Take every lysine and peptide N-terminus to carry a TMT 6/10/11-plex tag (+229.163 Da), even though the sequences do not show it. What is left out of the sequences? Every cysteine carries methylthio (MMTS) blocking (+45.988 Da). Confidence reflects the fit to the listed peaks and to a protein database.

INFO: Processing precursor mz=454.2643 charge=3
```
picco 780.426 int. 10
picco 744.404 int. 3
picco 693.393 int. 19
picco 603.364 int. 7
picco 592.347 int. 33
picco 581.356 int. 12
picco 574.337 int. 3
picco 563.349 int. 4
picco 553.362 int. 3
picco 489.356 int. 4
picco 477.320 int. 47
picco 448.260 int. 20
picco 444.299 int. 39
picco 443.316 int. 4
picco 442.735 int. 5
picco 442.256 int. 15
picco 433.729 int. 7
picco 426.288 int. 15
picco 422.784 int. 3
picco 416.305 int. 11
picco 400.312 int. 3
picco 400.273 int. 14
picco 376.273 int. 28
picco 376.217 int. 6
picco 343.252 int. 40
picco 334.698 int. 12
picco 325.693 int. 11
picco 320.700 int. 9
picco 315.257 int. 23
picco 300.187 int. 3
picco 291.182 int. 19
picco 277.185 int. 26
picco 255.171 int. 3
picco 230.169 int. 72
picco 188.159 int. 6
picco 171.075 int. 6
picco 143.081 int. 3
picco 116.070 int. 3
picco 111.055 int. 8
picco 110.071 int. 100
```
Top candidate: LTHSTDTK (0.99)
Modified residues: only the fixed ones | Calculated monoisotopic mass: 1359.7764 Da | Share of listed intensity explained: 82% | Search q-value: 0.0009 | Order not shown by the fragments: none
Peak annotations:
110.071  imm. H
230.169  tag ion
291.182  b3(2+)
315.257  a1
325.693  b4-18(2+)
334.698  b4(2+)
343.252  b1
376.217  b5-18(2+)
376.273  y1
416.305  a2
426.288  b2-18
433.729  b6-18(2+)
442.735  b6(2+)
444.299  b2
448.260  parent-18(3+)
477.320  y2
553.362  a3
563.349  b3-18
574.337  y3-18
581.356  b3
592.347  y3
693.393  y4
780.426  y5

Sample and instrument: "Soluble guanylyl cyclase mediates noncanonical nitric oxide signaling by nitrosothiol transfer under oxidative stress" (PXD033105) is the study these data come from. The study's record names Mus musculus and Rattus norvegicus. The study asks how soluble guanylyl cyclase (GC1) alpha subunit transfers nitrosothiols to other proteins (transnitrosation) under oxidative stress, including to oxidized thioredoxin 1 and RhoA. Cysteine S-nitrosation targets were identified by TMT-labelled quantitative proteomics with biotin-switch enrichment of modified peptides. Digested with trypsin. For these measurements the instrument was Q Exactive HF.